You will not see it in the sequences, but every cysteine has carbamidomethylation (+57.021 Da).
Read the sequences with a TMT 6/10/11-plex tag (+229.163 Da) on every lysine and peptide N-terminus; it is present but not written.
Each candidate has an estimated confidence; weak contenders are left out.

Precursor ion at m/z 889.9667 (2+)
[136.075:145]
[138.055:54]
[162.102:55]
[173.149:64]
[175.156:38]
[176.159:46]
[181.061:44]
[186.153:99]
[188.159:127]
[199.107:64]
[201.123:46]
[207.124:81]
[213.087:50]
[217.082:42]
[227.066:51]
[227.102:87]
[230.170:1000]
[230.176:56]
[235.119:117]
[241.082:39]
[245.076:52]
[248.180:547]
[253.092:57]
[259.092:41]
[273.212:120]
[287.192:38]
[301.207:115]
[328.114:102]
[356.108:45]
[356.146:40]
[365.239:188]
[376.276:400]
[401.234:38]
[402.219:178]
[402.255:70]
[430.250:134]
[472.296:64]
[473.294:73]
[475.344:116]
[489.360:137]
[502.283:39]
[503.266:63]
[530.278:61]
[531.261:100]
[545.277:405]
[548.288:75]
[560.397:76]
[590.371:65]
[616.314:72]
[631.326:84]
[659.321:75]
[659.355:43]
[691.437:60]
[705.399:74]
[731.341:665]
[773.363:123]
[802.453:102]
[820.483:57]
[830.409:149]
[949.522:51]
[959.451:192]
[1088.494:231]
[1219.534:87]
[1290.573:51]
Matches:
1. AEDADVEEMALK	0.99
Modified residues: only the fixed ones | Matched intensity: 52% | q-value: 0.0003 | Order not fixed by the main ion series: none
Peak annotations: 230.170 cleaved tag, 731.341 b5+, 545.277 b3+, 376.276 y1+, 1088.494 b8+, 959.451 b7+, 830.409 b6+, 489.360 y2+, 430.250 b2+, 273.212 a1+, 301.207 b1+, 1219.534 b9+, 560.397 y3+, 616.314 b4+, 402.255 a2+, 691.437 y4+, 820.483 y5+, 949.522 y6+, 1290.573 b10+

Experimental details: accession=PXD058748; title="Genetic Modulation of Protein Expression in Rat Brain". Source organism: Rattus norvegicus. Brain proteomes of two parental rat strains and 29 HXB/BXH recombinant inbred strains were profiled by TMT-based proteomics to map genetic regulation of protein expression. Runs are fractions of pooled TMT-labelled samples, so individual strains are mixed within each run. The sample: material: whole brain. Peptides were produced with trypsin as the protease. Mass spectrometer: Orbitrap Fusion. Fragmentation method: HCD.